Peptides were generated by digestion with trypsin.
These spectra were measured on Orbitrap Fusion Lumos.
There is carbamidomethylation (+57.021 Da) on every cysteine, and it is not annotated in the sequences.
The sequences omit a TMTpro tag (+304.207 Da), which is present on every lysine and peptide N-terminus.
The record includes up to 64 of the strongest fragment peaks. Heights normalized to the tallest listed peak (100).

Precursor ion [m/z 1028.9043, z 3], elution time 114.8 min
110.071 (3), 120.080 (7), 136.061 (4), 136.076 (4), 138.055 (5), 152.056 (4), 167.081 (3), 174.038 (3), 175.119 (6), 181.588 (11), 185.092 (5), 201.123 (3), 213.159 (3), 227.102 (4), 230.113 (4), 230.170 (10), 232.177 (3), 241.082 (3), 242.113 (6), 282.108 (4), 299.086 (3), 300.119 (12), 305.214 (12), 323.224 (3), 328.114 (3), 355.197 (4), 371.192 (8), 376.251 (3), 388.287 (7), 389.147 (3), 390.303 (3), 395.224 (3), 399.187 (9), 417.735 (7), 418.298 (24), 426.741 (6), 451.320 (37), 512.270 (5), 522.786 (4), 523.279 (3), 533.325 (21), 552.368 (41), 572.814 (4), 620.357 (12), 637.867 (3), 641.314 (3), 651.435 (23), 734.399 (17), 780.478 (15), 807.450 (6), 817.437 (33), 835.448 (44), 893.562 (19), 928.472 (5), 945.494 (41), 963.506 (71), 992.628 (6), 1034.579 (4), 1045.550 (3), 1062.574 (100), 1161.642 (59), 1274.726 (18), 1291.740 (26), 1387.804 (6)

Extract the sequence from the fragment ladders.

Precursor at m/z 1028.9043 and 3+, hence neutral mass 3083.691 Da.

y series, read from the C-terminus, beginning at water plus a proton (19.018):
y1 451.320: +432.302 = K(+304.21)
y2 552.368: +101.048 = T
y3 651.435: +99.067 = V
y4 780.478: +129.043 = E
y5 893.562: +113.084 = L/I
y6 992.628: +99.066 = V
y ion 1291.740: +299.112 = a stretch that the mass alone does not identify
From the final y ion to the full peptide (MH+): 1792.96 = a stretch that the mass alone does not identify

The b ladder begins at 1.007 (a proton) and is read from the N-terminus:
b1 418.298: +417.291 = L/I with the terminal +304.21
b2 533.325: +115.027 = tentatively D
b3 620.357: +87.032 = S
b4 734.399: +114.042 = N
b5 835.448: +101.049 = T
b6 963.506: +128.058 = Q
b7 1062.574: +99.068 = V
b8 1161.642: +99.068 = V
b9 1274.726: +113.084 = L/I
b10 1387.804: +113.078 = L/I

Joining the ladders at b 1387.804 and y 1291.740: 406.16 = a stretch that the mass alone does not identify

The steps fix L{115.027}SNTQVVLL{406.16}{299.112}VLEVTK, where a mass stands for residues that they leave open. I and L are not distinguished.

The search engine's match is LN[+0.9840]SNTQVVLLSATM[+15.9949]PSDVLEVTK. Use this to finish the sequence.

115.027: N[+0.9840], 115.027 by calculation
406.16: SATM[+15.9949], 406.152 by calculation
299.112: PSD, 299.112 by calculation
The whole peptide comes to 3083.692 Da, against 3083.691 measured.

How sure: very high
Ions assigned:
167.081 int. PS-H2O
185.092 int. PS
201.123 int. LS
213.159 int. VL
230.113 int. TQ
282.108 int. PSD-H2O
300.119 int. PSD
305.214 tag ion
390.303 a1
399.187 int. PSDV
418.298 b1
451.320 y1
512.270 int. PSDVL
533.325 b2
552.368 y2
620.357 b3
637.867 y9-NH3++
641.314 int. PSDVLE
651.435 y3
734.399 b4
780.478 y4
807.450 a5
817.437 b5-H2O
835.448 b5
893.562 y5
945.494 b6-H2O
963.506 b6
992.628 y6
1034.579 a7
1045.550 b7-NH3
1062.574 b7
1161.642 b8
1274.726 b9
1291.740 y9
1387.804 b10